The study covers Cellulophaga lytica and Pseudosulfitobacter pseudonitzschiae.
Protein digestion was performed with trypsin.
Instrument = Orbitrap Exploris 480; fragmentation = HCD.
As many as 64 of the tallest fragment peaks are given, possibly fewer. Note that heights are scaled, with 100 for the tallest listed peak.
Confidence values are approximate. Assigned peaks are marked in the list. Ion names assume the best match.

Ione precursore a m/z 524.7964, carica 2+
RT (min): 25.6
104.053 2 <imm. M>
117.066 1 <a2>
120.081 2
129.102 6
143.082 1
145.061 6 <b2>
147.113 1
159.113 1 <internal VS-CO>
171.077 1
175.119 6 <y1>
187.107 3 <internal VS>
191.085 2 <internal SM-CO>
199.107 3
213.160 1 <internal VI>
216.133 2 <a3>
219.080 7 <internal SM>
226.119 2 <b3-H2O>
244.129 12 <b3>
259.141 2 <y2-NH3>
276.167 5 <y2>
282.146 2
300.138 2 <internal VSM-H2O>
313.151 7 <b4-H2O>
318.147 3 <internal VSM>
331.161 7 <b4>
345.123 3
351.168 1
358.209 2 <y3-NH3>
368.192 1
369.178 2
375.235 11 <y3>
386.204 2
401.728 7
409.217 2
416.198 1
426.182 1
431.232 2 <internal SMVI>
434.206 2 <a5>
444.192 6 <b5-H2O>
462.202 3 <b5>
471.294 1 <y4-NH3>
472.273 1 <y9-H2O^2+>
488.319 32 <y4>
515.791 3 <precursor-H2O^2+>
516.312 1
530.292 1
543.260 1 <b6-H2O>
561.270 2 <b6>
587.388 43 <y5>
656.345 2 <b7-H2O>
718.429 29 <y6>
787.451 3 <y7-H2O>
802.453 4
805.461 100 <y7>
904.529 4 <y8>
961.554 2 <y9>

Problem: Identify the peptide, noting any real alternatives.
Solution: {"SGVSMVIVTR": "99%"}